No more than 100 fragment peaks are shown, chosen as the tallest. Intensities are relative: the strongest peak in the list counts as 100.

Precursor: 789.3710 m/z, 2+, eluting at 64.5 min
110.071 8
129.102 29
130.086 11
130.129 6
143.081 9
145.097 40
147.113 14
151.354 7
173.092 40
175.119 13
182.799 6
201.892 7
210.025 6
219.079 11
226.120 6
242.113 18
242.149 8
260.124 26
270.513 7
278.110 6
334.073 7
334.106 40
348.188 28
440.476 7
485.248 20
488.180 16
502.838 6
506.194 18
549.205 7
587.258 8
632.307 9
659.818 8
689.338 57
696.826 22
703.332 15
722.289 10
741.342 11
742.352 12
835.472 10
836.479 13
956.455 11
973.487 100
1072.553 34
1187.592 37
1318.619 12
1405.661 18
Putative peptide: TASMDVGQVGFHNSK, probability 0.99
Modifications: none | Precursor error: -1.9 ppm | Intensity explained: 76% | Backbone bonds with an ion: 9 of 14 | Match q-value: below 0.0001 | Order not fixed by the main ion series: T1-A2, G7-V9, G10-F11, N13-S14
What each peak is:
110.071	H immonium
129.102	y1-H2O
130.086	y1-NH3
145.097	a2
147.113	y1
173.092	b2
219.079	int(SM)
242.113	b3-H2O
260.124	b3
334.106	int(SMD)
348.188	y3
485.248	y4
488.180	b5-H2O
506.194	b5
587.258	b6-H2O
659.818	y12++
689.338	y6
703.332	y13++
956.455	y9-NH3
973.487	y9
1072.553	y10
1187.592	y11
1318.619	y12
1405.661	y13

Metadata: The biological source of the sample is Arabidopsis thaliana. Sample conditions: material: seedlings; time: 8 days growth, 6 h biotin labelling; medium: liquid medium; extract: streptavidin-purified biotinylated proteins, on-bead trypsin digest. Enzyme used for proteolysis: trypsin. The instrument was Q Exactive Plus.